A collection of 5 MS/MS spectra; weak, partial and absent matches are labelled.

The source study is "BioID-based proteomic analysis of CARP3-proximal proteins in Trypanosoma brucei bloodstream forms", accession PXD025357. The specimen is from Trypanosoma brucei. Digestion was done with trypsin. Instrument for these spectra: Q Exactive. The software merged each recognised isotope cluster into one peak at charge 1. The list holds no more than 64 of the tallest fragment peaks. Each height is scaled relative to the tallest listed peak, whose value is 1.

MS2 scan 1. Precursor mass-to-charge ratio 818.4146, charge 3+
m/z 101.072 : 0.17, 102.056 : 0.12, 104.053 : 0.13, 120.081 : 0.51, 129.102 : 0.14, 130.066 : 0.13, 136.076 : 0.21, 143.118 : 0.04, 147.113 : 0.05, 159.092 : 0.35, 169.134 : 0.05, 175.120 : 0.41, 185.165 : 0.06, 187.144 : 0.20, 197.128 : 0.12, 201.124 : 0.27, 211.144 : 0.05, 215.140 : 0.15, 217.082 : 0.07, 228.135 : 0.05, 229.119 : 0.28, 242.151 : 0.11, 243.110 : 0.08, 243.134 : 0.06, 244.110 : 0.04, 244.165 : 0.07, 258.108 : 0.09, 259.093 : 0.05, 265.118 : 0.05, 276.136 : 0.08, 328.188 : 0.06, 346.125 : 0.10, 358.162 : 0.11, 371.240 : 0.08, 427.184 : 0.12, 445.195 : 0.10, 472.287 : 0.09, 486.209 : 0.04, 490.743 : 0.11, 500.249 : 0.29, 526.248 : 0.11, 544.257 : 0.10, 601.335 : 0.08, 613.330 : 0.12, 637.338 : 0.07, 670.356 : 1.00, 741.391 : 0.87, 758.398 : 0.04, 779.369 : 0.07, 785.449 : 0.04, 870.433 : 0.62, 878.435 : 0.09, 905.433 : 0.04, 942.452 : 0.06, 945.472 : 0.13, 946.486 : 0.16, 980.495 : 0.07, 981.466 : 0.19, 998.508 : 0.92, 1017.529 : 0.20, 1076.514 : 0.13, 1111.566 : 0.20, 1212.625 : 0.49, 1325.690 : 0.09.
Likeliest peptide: VEESVVNQGWITLQEAGIN(-nh3)LDR
Conf.: 70%
Observed mass: 2452.222 Da
Peak labels:
m/z 101.072 : 0.17 <Q immonium>, 102.056 : 0.12 <E immonium>, 104.053 : 0.13 <none>, 120.081 : 0.51 <none>, 129.102 : 0.14 <none>, 130.066 : 0.13 <none>, 136.076 : 0.21 <none>, 143.118 : 0.04 <none>, 147.113 : 0.05 <none>, 159.092 : 0.35 <W immonium>, 169.134 : 0.05 <none>, 175.120 : 0.41 <y1>, 185.165 : 0.06 <none>, 187.144 : 0.20 <IT-28 internal>, 197.128 : 0.12 <IT-18 internal>, 201.124 : 0.27 <a2>, 211.144 : 0.05 <none>, 215.140 : 0.15 <IT internal>, 217.082 : 0.07 <ES internal>, 228.135 : 0.05 <none>, 229.119 : 0.28 <b2>, 242.151 : 0.11 <LQ internal>, 243.110 : 0.08 <NQ internal>, 243.134 : 0.06 <none>, 244.110 : 0.04 <GW internal>, 244.165 : 0.07 <none>, 258.108 : 0.09 <QE internal>, 259.093 : 0.05 <EE internal>, 265.118 : 0.05 <none>, 276.136 : 0.08 <none>, 328.188 : 0.06 <none>, 346.125 : 0.10 <EES internal>, 358.162 : 0.11 <b3>, 371.240 : 0.08 <none>, 427.184 : 0.12 <b4-18>, 445.195 : 0.10 <b4>, 472.287 : 0.09 <none>, 486.209 : 0.04 <NQGW internal>, 490.743 : 0.11 <y9-18^2>, 500.249 : 0.29 <y4>, 526.248 : 0.11 <b5-18>, 544.257 : 0.10 <b5>, 601.335 : 0.08 <none>, 613.330 : 0.12 <y5>, 637.338 : 0.07 <none>, 670.356 : 1.00 <y6>, 741.391 : 0.87 <y7>, 758.398 : 0.04 <none>, 779.369 : 0.07 <none>, 785.449 : 0.04 <none>, 870.433 : 0.62 <y8>, 878.435 : 0.09 <none>, 905.433 : 0.04 <none>, 942.452 : 0.06 <b9>, 945.472 : 0.13 <none>, 946.486 : 0.16 <y17-18^2>, 980.495 : 0.07 <none>, 981.466 : 0.19 <y9-17>, 998.508 : 0.92 <none>, 1017.529 : 0.20 <none>, 1076.514 : 0.13 <none>, 1111.566 : 0.20 <none>, 1212.625 : 0.49 <y11>, 1325.690 : 0.09 <none>.

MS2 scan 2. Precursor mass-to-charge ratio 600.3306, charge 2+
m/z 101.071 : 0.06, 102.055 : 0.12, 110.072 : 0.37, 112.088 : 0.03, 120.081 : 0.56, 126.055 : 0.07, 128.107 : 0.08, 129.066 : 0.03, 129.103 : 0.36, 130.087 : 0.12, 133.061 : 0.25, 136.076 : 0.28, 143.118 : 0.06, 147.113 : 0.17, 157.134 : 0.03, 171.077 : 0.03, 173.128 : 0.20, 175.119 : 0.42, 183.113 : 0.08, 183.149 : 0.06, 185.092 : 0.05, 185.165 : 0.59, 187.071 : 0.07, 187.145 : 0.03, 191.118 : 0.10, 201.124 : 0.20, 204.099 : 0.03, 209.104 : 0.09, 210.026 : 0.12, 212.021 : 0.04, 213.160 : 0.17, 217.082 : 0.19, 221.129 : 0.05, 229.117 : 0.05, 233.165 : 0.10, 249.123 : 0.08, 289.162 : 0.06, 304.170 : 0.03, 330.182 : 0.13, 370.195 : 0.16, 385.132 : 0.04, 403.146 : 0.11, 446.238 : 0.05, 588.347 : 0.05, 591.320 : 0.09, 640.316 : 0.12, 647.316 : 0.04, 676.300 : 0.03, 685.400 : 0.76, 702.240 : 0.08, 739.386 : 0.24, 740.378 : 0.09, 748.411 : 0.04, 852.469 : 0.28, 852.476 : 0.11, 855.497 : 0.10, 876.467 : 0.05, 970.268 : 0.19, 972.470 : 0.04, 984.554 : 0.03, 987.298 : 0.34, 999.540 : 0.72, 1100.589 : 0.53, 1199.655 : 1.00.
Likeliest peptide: VTFIVH(cam)GVDR
Conf.: 75%
Observed mass: 1198.647 Da
Peak labels:
m/z 101.071 : 0.06 <none>, 102.055 : 0.12 <none>, 110.072 : 0.37 <H immonium>, 112.088 : 0.03 <R-17 immonium>, 120.081 : 0.56 <F immonium>, 126.055 : 0.07 <none>, 128.107 : 0.08 <none>, 129.066 : 0.03 <none>, 129.103 : 0.36 <none>, 130.087 : 0.12 <none>, 133.061 : 0.25 <none>, 136.076 : 0.28 <none>, 143.118 : 0.06 <none>, 147.113 : 0.17 <none>, 157.134 : 0.03 <none>, 171.077 : 0.03 <none>, 173.128 : 0.20 <a2>, 175.119 : 0.42 <y1>, 183.113 : 0.08 <b2-18>, 183.149 : 0.06 <none>, 185.092 : 0.05 <none>, 185.165 : 0.59 <none>, 187.071 : 0.07 <none>, 187.145 : 0.03 <none>, 191.118 : 0.10 <none>, 201.124 : 0.20 <b2>, 204.099 : 0.03 <none>, 209.104 : 0.09 <none>, 210.026 : 0.12 <none>, 212.021 : 0.04 <none>, 213.160 : 0.17 <none>, 217.082 : 0.19 <none>, 221.129 : 0.05 <none>, 229.117 : 0.05 <none>, 233.165 : 0.10 <none>, 249.123 : 0.08 <none>, 289.162 : 0.06 <none>, 304.170 : 0.03 <none>, 330.182 : 0.13 <b3-18>, 370.195 : 0.16 <y6^2>, 385.132 : 0.04 <none>, 403.146 : 0.11 <none>, 446.238 : 0.05 <y4>, 588.347 : 0.05 <none>, 591.320 : 0.09 <prec-18^2>, 640.316 : 0.12 <y5>, 647.316 : 0.04 <none>, 676.300 : 0.03 <none>, 685.400 : 0.76 <none>, 702.240 : 0.08 <none>, 739.386 : 0.24 <y6>, 740.378 : 0.09 <none>, 748.411 : 0.04 <none>, 852.469 : 0.28 <y7>, 852.476 : 0.11 <none>, 855.497 : 0.10 <none>, 876.467 : 0.05 <none>, 970.268 : 0.19 <none>, 972.470 : 0.04 <none>, 984.554 : 0.03 <none>, 987.298 : 0.34 <none>, 999.540 : 0.72 <y8>, 1100.589 : 0.53 <y9>, 1199.655 : 1.00 <prec>.

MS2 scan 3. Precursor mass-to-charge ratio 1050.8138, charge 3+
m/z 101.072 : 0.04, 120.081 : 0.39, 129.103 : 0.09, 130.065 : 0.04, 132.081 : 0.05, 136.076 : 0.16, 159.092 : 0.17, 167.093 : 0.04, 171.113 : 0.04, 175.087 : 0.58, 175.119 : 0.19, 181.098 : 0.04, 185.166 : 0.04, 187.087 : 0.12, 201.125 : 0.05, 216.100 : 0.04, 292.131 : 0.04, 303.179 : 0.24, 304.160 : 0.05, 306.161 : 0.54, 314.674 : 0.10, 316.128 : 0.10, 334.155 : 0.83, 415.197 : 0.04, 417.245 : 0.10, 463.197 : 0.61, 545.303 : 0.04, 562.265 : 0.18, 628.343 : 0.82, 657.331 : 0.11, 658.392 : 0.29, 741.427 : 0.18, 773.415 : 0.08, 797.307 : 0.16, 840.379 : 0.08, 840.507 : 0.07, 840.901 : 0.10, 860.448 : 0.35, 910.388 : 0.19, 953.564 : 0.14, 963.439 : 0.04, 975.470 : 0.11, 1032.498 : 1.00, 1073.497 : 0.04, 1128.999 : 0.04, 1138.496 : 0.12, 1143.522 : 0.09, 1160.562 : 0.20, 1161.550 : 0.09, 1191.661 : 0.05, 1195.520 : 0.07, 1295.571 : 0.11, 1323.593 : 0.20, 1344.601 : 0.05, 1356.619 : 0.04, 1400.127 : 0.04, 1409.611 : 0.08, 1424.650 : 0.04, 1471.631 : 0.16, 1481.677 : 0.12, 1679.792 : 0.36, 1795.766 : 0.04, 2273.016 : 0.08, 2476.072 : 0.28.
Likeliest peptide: FWEVISDEH(cam)GVDPTGTYQGDSDLQLER
Conf.: 65%
Not ruled out: FWEVISDE(cam)HGVDPTGTYQGDSDLQLER [5%]
Positional isomers that this scan does not fully resolve.
Observed mass: 3149.420 Da
Peak labels (best match):
m/z 101.072 : 0.04 <Q immonium>, 120.081 : 0.39 <F immonium>, 129.103 : 0.09 <none>, 130.065 : 0.04 <none>, 132.081 : 0.05 <none>, 136.076 : 0.16 <Y immonium>, 159.092 : 0.17 <W immonium>, 167.093 : 0.04 <none>, 171.113 : 0.04 <none>, 175.087 : 0.58 <none>, 175.119 : 0.19 <y1>, 181.098 : 0.04 <none>, 185.166 : 0.04 <none>, 187.087 : 0.12 <none>, 201.125 : 0.05 <IS internal>, 216.100 : 0.04 <none>, 292.131 : 0.04 <YQ internal>, 303.179 : 0.24 <none>, 304.160 : 0.05 <y2>, 306.161 : 0.54 <a2>, 314.674 : 0.10 <none>, 316.128 : 0.10 <WE internal>, 334.155 : 0.83 <b2>, 415.197 : 0.04 <WEV internal>, 417.245 : 0.10 <y3>, 463.197 : 0.61 <b3>, 545.303 : 0.04 <y4>, 562.265 : 0.18 <b4>, 628.343 : 0.82 <none>, 657.331 : 0.11 <b5-18>, 658.392 : 0.29 <y5>, 741.427 : 0.18 <none>, 773.415 : 0.08 <y6>, 797.307 : 0.16 <none>, 840.379 : 0.08 <none>, 840.507 : 0.07 <none>, 840.901 : 0.10 <none>, 860.448 : 0.35 <y7>, 910.388 : 0.19 <none>, 953.564 : 0.14 <none>, 963.439 : 0.04 <none>, 975.470 : 0.11 <y8>, 1032.498 : 1.00 <y9>, 1073.497 : 0.04 <none>, 1128.999 : 0.04 <y20-17^2>, 1138.496 : 0.12 <none>, 1143.522 : 0.09 <y10-17>, 1160.562 : 0.20 <y10>, 1161.550 : 0.09 <none>, 1191.661 : 0.05 <none>, 1195.520 : 0.07 <none>, 1295.571 : 0.11 <none>, 1323.593 : 0.20 <y11>, 1344.601 : 0.05 <y24^2>, 1356.619 : 0.04 <b11>, 1400.127 : 0.04 <y25-18^2>, 1409.611 : 0.08 <none>, 1424.650 : 0.04 <y12>, 1471.631 : 0.16 <b12>, 1481.677 : 0.12 <y13>, 1679.792 : 0.36 <y15>, 1795.766 : 0.04 <none>, 2273.016 : 0.08 <b20-18>, 2476.072 : 0.28 <y22>.

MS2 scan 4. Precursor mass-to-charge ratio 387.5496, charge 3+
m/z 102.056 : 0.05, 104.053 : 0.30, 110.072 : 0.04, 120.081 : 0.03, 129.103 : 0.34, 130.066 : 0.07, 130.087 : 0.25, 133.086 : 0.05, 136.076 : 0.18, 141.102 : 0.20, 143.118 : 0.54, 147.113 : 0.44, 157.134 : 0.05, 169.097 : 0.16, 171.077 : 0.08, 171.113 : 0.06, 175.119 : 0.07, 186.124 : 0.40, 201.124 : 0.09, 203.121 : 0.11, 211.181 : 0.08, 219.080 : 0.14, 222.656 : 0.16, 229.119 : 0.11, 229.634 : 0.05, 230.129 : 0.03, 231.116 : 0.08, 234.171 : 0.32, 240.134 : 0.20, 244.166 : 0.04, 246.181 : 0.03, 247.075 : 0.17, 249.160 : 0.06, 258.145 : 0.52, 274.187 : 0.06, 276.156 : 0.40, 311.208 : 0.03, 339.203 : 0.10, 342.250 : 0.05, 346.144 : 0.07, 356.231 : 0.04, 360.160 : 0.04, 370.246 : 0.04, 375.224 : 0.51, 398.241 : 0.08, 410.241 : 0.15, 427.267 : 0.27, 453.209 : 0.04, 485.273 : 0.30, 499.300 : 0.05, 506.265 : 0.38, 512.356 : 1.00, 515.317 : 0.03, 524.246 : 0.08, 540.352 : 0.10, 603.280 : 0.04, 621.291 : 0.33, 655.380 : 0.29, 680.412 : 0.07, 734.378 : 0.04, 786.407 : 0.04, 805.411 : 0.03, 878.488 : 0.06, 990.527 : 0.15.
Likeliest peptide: GIK(cam)ALDMVEK
Conf.: 90%
Calculated mass: 1159.6271 Da
Error: -0.1 ppm
Explained intensity: 73%
Protein match: Sodium stibogluconate resistance protein (Tb07.27E10.660, Q57ZF5)
Location: 450-459
Observed mass: 1159.627 Da
Order taken from the database: G1-I2
Peak labels:
m/z 102.056 : 0.05 <E immonium>, 104.053 : 0.30 <M immonium>, 110.072 : 0.04 <none>, 120.081 : 0.03 <none>, 129.103 : 0.34 <y1-18>, 130.066 : 0.07 <y2-17^2>, 130.087 : 0.25 <y1-17>, 133.086 : 0.05 <none>, 136.076 : 0.18 <none>, 141.102 : 0.20 <none>, 143.118 : 0.54 <a2>, 147.113 : 0.44 <y1>, 157.134 : 0.05 <none>, 169.097 : 0.16 <none>, 171.077 : 0.08 <none>, 171.113 : 0.06 <b2>, 175.119 : 0.07 <none>, 186.124 : 0.40 <none>, 201.124 : 0.09 <LD-28 internal>, 203.121 : 0.11 <MV-28 internal>, 211.181 : 0.08 <none>, 219.080 : 0.14 <DM-28 internal>, 222.656 : 0.16 <none>, 229.119 : 0.11 <LD internal>, 229.634 : 0.05 <none>, 230.129 : 0.03 <none>, 231.116 : 0.08 <MV internal>, 234.171 : 0.32 <none>, 240.134 : 0.20 <none>, 244.166 : 0.04 <none>, 246.181 : 0.03 <none>, 247.075 : 0.17 <DM internal>, 249.160 : 0.06 <none>, 258.145 : 0.52 <y2-18>, 274.187 : 0.06 <none>, 276.156 : 0.40 <y2>, 311.208 : 0.03 <none>, 339.203 : 0.10 <b3-17>, 342.250 : 0.05 <none>, 346.144 : 0.07 <DMV internal>, 356.231 : 0.04 <b3>, 360.160 : 0.04 <LDM internal>, 370.246 : 0.04 <IK(cam)A internal>, 375.224 : 0.51 <y3>, 398.241 : 0.08 <none>, 410.241 : 0.15 <b4-17>, 427.267 : 0.27 <b4>, 453.209 : 0.04 <none>, 485.273 : 0.30 <K(cam)ALD internal>, 499.300 : 0.05 <none>, 506.265 : 0.38 <y4>, 512.356 : 1.00 <a5>, 515.317 : 0.03 <none>, 524.246 : 0.08 <none>, 540.352 : 0.10 <b5>, 603.280 : 0.04 <y5-18>, 621.291 : 0.33 <y5>, 655.380 : 0.29 <b6>, 680.412 : 0.07 <none>, 734.378 : 0.04 <y6>, 786.407 : 0.04 <none>, 805.411 : 0.03 <y7>, 878.488 : 0.06 <none>, 990.527 : 0.15 <y8>.

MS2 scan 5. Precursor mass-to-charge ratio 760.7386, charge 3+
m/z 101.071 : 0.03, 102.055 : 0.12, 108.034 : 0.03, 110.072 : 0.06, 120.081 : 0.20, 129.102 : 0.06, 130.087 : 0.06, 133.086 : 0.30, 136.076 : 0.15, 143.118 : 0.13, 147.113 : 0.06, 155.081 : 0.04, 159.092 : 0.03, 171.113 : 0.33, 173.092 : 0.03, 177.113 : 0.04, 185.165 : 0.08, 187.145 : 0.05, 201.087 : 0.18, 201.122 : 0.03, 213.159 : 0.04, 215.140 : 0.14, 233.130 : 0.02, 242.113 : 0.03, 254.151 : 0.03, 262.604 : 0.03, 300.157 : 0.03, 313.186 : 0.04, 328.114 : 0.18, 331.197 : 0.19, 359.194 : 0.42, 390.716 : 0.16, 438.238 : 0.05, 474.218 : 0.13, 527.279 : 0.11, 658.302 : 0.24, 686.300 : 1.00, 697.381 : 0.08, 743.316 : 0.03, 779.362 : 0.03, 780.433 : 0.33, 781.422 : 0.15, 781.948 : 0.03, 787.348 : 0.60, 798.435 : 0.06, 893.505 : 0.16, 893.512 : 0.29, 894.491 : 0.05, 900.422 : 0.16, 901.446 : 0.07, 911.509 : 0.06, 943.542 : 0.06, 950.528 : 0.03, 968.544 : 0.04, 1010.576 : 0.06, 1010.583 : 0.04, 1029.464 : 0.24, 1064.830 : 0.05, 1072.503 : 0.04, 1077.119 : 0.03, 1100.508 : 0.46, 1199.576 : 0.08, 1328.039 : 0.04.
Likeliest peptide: VAPGSTIALGTLVAEITPDDPS(fo)K
Conf.: 80%
Observed mass: 2279.194 Da
Peak labels:
m/z 101.071 : 0.03 <none>, 102.055 : 0.12 <E immonium>, 108.034 : 0.03 <none>, 110.072 : 0.06 <none>, 120.081 : 0.20 <none>, 129.102 : 0.06 <y1-18>, 130.087 : 0.06 <y1-17>, 133.086 : 0.30 <none>, 136.076 : 0.15 <none>, 143.118 : 0.13 <a2>, 147.113 : 0.06 <y1>, 155.081 : 0.04 <PG internal>, 159.092 : 0.03 <none>, 171.113 : 0.33 <b2>, 173.092 : 0.03 <AE-28 internal>, 177.113 : 0.04 <none>, 185.165 : 0.08 <LV-28 internal>, 187.145 : 0.05 <TI-28 internal>, 201.087 : 0.18 <AE internal>, 201.122 : 0.03 <none>, 213.159 : 0.04 <LV internal>, 215.140 : 0.14 <TI internal>, 233.130 : 0.02 <none>, 242.113 : 0.03 <PGS internal>, 254.151 : 0.03 <none>, 262.604 : 0.03 <none>, 300.157 : 0.03 <VAE internal>, 313.186 : 0.04 <none>, 328.114 : 0.18 <PDD internal>, 331.197 : 0.19 <none>, 359.194 : 0.42 <y3>, 390.716 : 0.16 <none>, 438.238 : 0.05 <none>, 474.218 : 0.13 <y4>, 527.279 : 0.11 <PGSTIA internal>, 658.302 : 0.24 <none>, 686.300 : 1.00 <y6>, 697.381 : 0.08 <b8>, 743.316 : 0.03 <none>, 779.362 : 0.03 <none>, 780.433 : 0.33 <none>, 781.422 : 0.15 <none>, 781.948 : 0.03 <none>, 787.348 : 0.60 <y7>, 798.435 : 0.06 <none>, 893.505 : 0.16 <none>, 893.512 : 0.29 <none>, 894.491 : 0.05 <none>, 900.422 : 0.16 <y8>, 901.446 : 0.07 <none>, 911.509 : 0.06 <none>, 943.542 : 0.06 <none>, 950.528 : 0.03 <b11-18>, 968.544 : 0.04 <b11>, 1010.576 : 0.06 <none>, 1010.583 : 0.04 <none>, 1029.464 : 0.24 <y9>, 1064.830 : 0.05 <none>, 1072.503 : 0.04 <none>, 1077.119 : 0.03 <none>, 1100.508 : 0.46 <y10>, 1199.576 : 0.08 <y11>, 1328.039 : 0.04 <none>.